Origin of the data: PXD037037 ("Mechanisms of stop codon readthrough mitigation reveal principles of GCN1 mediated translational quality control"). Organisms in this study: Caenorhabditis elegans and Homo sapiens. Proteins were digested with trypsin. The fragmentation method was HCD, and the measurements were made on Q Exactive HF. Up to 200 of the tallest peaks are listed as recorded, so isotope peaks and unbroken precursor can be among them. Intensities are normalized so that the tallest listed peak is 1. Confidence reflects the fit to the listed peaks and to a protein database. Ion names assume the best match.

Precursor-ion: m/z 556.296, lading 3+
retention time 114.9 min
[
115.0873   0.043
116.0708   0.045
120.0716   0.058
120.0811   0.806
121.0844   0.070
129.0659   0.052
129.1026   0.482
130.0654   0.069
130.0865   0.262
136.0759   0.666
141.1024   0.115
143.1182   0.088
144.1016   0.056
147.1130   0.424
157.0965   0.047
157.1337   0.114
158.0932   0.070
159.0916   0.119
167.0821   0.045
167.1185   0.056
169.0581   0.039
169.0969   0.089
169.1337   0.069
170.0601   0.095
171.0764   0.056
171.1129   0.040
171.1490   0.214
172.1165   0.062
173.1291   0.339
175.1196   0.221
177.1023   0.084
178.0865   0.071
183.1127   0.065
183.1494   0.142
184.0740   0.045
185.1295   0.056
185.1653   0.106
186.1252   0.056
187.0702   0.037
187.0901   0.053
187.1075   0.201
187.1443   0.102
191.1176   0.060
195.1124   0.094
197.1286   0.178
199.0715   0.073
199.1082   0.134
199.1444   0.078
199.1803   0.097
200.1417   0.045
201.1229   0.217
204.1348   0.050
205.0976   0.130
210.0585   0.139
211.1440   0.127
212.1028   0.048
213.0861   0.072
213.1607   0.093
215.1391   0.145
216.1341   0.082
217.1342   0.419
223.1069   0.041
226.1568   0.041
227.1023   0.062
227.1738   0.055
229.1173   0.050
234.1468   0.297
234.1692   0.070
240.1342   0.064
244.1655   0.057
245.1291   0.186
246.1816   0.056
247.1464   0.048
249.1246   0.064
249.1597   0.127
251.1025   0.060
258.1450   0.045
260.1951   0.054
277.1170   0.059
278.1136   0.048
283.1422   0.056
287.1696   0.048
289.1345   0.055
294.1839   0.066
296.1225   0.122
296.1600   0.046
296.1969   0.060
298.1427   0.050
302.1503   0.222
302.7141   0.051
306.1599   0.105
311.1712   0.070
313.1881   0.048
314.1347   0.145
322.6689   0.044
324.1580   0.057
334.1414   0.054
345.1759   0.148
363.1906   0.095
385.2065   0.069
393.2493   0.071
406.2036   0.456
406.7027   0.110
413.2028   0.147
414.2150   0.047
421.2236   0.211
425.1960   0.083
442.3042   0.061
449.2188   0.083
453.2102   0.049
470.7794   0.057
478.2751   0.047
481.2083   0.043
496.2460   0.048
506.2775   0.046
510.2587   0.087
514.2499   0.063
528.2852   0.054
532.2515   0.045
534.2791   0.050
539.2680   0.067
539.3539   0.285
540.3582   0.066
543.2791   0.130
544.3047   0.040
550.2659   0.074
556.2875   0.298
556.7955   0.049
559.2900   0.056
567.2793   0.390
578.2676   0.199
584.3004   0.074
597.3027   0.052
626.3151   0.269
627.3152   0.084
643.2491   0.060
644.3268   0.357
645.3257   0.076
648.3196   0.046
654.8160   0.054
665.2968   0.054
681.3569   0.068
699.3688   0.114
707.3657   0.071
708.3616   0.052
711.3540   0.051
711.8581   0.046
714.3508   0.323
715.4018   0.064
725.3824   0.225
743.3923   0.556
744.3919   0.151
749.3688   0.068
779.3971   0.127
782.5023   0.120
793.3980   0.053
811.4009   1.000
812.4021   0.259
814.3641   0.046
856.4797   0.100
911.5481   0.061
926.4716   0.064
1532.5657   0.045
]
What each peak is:
ion	m/z
y1 +K	147.1130
y2 +S	234.1468
y3 +E	363.1906
y4 +F	510.2587
y5 +G	567.2793
y6 +F	714.3508
y7 +P	811.4009
y7++	406.2036
b5	543.2791
b6 +T	644.3268
b6++	322.6689
b7 +V	743.3923
b8 +I	856.4797
y1-H2O	129.1026
y1-NH3	130.0865
y2-H2O	216.1341
y3-H2O	345.1759
y7-H2O	793.3980
b3-H2O	313.1881
b3-H2O++	157.0965
b6-H2O	626.3151
b7-H2O	725.3824
a7	715.4018
int TPD-H2O	296.1225
int PFG	302.1503
int TPD	314.1347
int GFE	334.1414
int PDTV	413.2028
int PFGF	449.2188
int FGFE	481.2083
int PFGFES	665.2968
imm. F	120.0811
imm. F iso1	121.0844
y7++ iso1	406.7027
b6-H2O iso1	627.3152
b6 iso1	645.3257
b7 iso1	744.3919
y7 iso1	812.4021
Leading candidate: KTTPDTVIPFGFESK
How sure: firm
PTMs: none
Calculated mass: 1665.8614 Da
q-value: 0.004
Precursor neutral mass: 1665.866 Da
Termini: one end was not made by the enzyme
Order not fixed by the main ion series: K1-D5